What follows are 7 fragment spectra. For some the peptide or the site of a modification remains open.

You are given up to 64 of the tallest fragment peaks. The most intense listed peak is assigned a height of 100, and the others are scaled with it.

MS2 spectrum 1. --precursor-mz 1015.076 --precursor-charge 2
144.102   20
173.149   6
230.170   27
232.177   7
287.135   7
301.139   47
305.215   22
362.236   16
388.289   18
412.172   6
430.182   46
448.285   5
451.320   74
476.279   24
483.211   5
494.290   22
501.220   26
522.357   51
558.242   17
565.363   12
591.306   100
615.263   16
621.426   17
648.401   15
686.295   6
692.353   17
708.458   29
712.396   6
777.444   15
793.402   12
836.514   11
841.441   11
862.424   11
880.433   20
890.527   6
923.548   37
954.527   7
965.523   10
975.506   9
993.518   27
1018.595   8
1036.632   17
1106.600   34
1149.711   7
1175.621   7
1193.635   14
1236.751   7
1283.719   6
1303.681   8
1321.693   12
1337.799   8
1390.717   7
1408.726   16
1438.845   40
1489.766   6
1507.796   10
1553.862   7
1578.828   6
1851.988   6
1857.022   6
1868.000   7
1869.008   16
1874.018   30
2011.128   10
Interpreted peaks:
- b3+, 591.306
- y1+, 451.320
- y2+, 522.357
- y11+, 1438.845
- y6+, 923.548
- b8+, 1106.600
- y4+, 708.458
- b7+, 993.518
- b2+, 476.279
- tag ion, 305.215
- b6+, 880.433
- y7+, 1036.632
- y3+, 621.426
- b4+, 692.353
- b11+, 1408.726
- b1+, 362.236
- y12++, 777.444
- b9+, 1193.635
- b10+, 1321.693
- b5+, 793.402
- y5+, 836.514
- b6-H2O+, 862.424
- a7+, 965.523
- b12+, 1507.796
- b7-H2O+, 975.506
- y10+, 1337.799
- b10-H2O+, 1303.681
- y12+, 1553.862
- b9-H2O+, 1175.621
- y9+, 1236.751
- y8+, 1149.711
- b11-H2O+, 1390.717
- b13+, 1578.828
- a2+, 448.285
Likeliest peptide: [TMTpro]-GNN[Deamidated]TTSLLSQSVAK[TMTpro]
Conf.: very strong, 99%
PTMs: a TMTpro tag on the N-terminus, deamidation on N3 and a TMTpro tag on K14
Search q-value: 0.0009
Precursor neutral mass: 2028.137 Da

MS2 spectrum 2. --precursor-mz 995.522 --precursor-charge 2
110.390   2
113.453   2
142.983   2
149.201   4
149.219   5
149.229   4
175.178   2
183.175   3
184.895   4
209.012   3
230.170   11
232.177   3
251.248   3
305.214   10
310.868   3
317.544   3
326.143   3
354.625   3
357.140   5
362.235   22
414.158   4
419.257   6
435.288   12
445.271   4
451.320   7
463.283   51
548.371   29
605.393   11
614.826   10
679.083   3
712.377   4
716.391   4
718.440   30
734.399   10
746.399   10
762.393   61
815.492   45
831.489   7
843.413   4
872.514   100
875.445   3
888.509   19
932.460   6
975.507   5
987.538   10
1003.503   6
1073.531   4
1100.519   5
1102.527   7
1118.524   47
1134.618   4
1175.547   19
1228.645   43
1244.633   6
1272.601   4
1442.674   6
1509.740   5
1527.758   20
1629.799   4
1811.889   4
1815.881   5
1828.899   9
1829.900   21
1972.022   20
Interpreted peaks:
- y6+, 872.514
- b5+, 762.393
- b2+, 463.283
- b9+, 1118.524
- y5+, 815.492
- y10+, 1228.645
- y4+, 718.440
- y2+, 548.371
- b1+, 362.235
- y13+, 1527.758
- b10+, 1175.547
- a2+, 435.288
- y3+, 605.393
- y7+, 987.538
- tag ion, 305.214
- y10++, 614.826
- a5+, 734.399
- y1+, 451.320
- b7+, 932.460
- b8+, 1003.503
- b13+, 1442.674
- y13-H2O+, 1509.740
- b9-H2O+, 1100.519
- GEP[Oxidation]G internal, 357.140
- a8+, 975.507
- b2-H2O+, 445.271
- P[Oxidation]GADG internal, 414.158
- b11+, 1272.601
- b6+, 875.445
Likeliest peptide: [TMTpro]-GTP[Oxidation]GEP[Oxidation]GADGPP[Oxidation]GPK[TMTpro]
Conf.: moderate, 70%
Precursor neutral mass: 1989.029 Da

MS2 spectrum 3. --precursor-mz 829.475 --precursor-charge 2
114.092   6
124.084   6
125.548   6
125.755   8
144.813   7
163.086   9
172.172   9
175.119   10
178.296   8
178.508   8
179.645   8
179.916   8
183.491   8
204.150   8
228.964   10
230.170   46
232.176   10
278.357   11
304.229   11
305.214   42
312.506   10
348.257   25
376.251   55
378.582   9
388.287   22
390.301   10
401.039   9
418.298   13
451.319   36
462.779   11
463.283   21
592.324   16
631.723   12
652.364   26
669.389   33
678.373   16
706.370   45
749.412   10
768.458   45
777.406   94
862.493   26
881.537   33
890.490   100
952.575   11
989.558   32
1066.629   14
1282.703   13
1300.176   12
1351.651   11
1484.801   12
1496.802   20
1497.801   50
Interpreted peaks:
- b6+, 890.490
- b5+, 777.406
- b1+, 376.251
- y3+, 768.458
- b4+, 706.370
- tag ion, 305.214
- y1+, 451.319
- y4+, 881.537
- y2+, 669.389
- b7+, 989.558
- y2-NH3+, 652.364
- a6+, 862.493
- a1+, 348.257
- b2+, 463.283
- b3+, 592.324
- a4+, 678.373
- y6+, 1066.629
- y8+, 1282.703
- y5+, 952.575
- a5+, 749.412
Likeliest peptide: [TMTpro]-ASENAIVW[Dioxidation]K[TMTpro]
Conf.: strong, 90%
PTMs: a TMTpro tag on the N-terminus, dioxidation on W8 and a TMTpro tag on K9
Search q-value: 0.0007
Precursor neutral mass: 1656.935 Da

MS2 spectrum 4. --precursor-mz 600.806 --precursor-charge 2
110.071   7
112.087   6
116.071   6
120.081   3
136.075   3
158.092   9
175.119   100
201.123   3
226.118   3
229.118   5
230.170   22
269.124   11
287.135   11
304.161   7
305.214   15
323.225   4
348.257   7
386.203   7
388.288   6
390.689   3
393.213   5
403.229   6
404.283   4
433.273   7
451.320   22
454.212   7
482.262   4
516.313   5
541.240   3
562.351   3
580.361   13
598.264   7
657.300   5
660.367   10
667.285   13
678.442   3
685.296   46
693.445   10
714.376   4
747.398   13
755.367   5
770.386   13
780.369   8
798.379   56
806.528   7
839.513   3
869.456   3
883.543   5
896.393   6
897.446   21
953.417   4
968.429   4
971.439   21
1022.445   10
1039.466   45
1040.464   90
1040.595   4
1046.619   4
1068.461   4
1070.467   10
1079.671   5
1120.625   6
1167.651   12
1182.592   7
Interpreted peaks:
- y1+, 175.119
- b5+, 798.379
- b4+, 685.296
- b6+, 897.446
- tag ion, 305.214
- y7+, 747.398
- b4-H2O+, 667.285
- a5+, 770.386
- y2-NH3+, 287.135
- y6+, 660.367
- y1-NH3+, 158.092
- b5-H2O+, 780.369
- b3+, 598.264
- b1+, 454.212
- y3-NH3+, 386.203
- y2+, 304.161
- imm R-NH3, 112.087
- y3+, 403.229
- VE internal, 229.118
- a4+, 657.300
- y4+, 516.313
- b2+, 541.240
- SL internal, 201.123
- a6+, 869.456
Likeliest peptide: [+304.2071]-C[+45.9877]SGSLVER
Conf.: strong, 90%
Precursor neutral mass: 1199.597 Da

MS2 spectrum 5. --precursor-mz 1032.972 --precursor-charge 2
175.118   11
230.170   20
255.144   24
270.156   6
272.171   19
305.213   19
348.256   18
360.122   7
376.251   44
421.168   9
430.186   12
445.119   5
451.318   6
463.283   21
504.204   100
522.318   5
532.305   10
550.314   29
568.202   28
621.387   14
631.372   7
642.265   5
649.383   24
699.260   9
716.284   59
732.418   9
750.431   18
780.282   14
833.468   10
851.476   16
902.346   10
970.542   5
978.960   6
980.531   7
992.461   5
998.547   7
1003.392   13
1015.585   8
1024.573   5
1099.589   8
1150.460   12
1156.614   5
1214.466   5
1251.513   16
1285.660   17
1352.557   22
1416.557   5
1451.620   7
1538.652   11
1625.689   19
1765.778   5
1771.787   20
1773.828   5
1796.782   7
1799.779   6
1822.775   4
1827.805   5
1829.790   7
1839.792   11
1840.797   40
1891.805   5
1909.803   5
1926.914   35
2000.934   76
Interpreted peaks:
- y4-CH4SO+, 504.204
- y6-CH4SO+, 716.284
- b1+, 376.251
- b3+, 550.314
- y4+, 568.202
- y2-NH3+, 255.144
- b4+, 649.383
- y12-CH4SO+, 1352.557
- b2+, 463.283
- tag ion, 305.213
- y15-CH4SO+, 1625.689
- y2+, 272.171
- a1+, 348.256
- b5+, 750.431
- b10+, 1285.660
- y11-CH4SO+, 1251.513
- b6+, 851.476
- a4+, 621.387
- y6+, 780.282
- y9-CH4SO+, 1003.392
- y10-CH4SO+, 1150.460
- y14-CH4SO+, 1538.652
- y1+, 175.118
- b6-H2O+, 833.468
- y8-CH4SO+, 902.346
- b3-H2O+, 532.305
- y3+, 421.168
- b5-H2O+, 732.418
- b8+, 1099.589
- b4-H2O+, 631.372
- y13-CH4SO+, 1451.620
- b7+, 998.547
- b7-H2O+, 980.531
- PN[+0.9840]M[+15.9949] internal, 360.122
- a3+, 522.318
- y12+, 1416.557
- y10+, 1214.466
- b9+, 1156.614
Likeliest peptide: [+304.2071]-ASSVTTFTGEPN[+0.9840]M[+15.9949]C[+45.9877]PR
Conf.: strong, 90%
Precursor neutral mass: 2063.929 Da

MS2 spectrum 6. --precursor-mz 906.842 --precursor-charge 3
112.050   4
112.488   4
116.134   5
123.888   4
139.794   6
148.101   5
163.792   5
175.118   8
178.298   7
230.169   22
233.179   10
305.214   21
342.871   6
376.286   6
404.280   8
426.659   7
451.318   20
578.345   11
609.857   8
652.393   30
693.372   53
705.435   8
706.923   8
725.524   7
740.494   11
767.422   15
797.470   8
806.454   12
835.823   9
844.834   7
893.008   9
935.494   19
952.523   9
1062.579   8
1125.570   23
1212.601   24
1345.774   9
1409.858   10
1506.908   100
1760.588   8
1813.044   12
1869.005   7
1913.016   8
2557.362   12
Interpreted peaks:
- y9+, 1506.908
- b4+, 693.372
- y4+, 652.393
- b8+, 1212.601
- b7+, 1125.570
- tag ion, 305.214
- y1+, 451.318
- b6+, 935.494
- y5+, 767.422
- b5+, 806.454
- PPLK[TMTpro] internal, 740.494
- b3+, 578.345
- y8+, 1409.858
- b14++, 1062.579
- y8++, 705.435
- y10++, 797.470
Likeliest peptide: [TMTpro]-SSVDLEW[Trp->Kynurenin]SPPLK[TMTpro]DGGSK[TMTpro]
Conf.: strong, 90%
PTMs: a TMTpro tag on the N-terminus, oxidation to kynurenine on W7, a TMTpro tag on K12 and a TMTpro tag on K17
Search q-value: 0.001
Precursor neutral mass: 2717.504 Da

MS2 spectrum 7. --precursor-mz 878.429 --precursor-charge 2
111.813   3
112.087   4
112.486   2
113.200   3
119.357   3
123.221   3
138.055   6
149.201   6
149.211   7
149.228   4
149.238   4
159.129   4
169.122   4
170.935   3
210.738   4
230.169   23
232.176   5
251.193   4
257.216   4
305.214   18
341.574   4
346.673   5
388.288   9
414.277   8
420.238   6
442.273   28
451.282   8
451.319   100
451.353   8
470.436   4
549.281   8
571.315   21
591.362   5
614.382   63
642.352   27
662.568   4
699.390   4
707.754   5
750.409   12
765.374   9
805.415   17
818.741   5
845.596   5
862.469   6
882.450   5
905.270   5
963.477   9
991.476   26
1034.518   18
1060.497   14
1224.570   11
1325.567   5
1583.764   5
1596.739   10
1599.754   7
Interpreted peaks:
- y1+, 451.319
- y2+, 614.382
- b1+, 442.273
- b3+, 642.352
- b6+, 991.476
- b2+, 571.315
- tag ion, 305.214
- b4+, 805.415
- a1+, 414.277
Likeliest peptide: [+304.2071]-HEAYGEC[+45.9877]YK[+304.2071] with an M+2 precursor
Conf.: moderate, 65%
Precursor neutral mass: 1754.843 Da (M+2 peak)

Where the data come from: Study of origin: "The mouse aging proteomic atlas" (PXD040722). The sample was obtained from Mus musculus. Proteins were digested with trypsin. Data were collected on Orbitrap Fusion Lumos.